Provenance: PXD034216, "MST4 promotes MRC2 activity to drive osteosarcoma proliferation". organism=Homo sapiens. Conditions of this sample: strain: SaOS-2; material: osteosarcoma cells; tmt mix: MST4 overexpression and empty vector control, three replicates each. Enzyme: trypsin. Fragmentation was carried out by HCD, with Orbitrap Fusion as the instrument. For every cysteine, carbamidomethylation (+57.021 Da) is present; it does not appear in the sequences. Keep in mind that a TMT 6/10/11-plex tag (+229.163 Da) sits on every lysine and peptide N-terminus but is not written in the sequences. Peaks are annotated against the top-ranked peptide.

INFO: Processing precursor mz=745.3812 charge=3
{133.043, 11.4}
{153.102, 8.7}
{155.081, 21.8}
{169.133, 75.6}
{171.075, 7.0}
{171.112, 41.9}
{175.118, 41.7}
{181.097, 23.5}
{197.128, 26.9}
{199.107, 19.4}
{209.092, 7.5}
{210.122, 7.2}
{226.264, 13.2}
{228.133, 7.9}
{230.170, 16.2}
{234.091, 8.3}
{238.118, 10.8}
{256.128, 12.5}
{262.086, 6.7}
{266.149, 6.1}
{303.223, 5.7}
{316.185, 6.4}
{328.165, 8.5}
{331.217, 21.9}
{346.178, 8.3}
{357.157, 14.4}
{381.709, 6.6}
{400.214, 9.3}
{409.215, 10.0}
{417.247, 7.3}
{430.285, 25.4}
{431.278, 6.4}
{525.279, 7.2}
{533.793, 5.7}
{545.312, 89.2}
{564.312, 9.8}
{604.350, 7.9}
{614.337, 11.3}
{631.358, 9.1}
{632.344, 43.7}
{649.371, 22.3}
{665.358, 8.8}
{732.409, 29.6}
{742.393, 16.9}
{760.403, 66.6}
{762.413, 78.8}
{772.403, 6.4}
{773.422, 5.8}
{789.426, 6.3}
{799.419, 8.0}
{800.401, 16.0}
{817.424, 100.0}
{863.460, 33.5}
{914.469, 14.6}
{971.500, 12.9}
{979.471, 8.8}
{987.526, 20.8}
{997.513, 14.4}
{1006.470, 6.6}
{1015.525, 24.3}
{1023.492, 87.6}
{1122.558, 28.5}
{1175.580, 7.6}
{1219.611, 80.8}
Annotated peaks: C(cam) immonium at 133.043, internal GP at 155.081, internal PV-CO at 169.133, internal PT-CO at 171.112, y(1) at 175.118, internal PT-H2O at 181.097, internal PV at 197.128, internal PT at 199.107, tag ion at 230.170, internal CT-CO at 234.091, internal GPT-H2O at 238.118, internal GPT at 256.128, internal CT at 262.086, a(1) at 303.223, internal PTF-H2O at 328.165, b(1) at 331.217, internal PTF at 346.178, internal PVC at 357.157, y(6) 2+ at 381.709, y(3)-NH3 at 400.214, y(3) at 417.247, b(2) at 430.285, b(3) at 545.312, y(4) at 564.312, a(4) at 604.350, b(4)-H2O at 614.337, b(4) at 632.344, y(5) at 665.358, a(5) at 732.409, b(5)-H2O at 742.393, b(5) at 760.403, y(6) at 762.413, a(6) at 789.426, b(6)-H2O at 799.419, b(6)-NH3 at 800.401, b(6) at 817.424, y(7) at 863.460, b(7) at 914.469, a(8) at 987.526, b(8)-H2O at 997.513, y(8)-NH3 at 1006.470, b(8) at 1015.525, y(8) at 1023.492, y(9) at 1122.558, y(10) at 1219.611
Suggested sequence: TVDSQGPTPVCTPTFLER
Assignment confidence: very strong, 99%
Monoisotopic mass: 2233.1252 Da; Mass error: -1.5 ppm; Matched intensity: 88%; Cleavages seen: 16 of 17; Neutral mass: 2233.122 Da; Order not fixed by the main ion series: L16-E17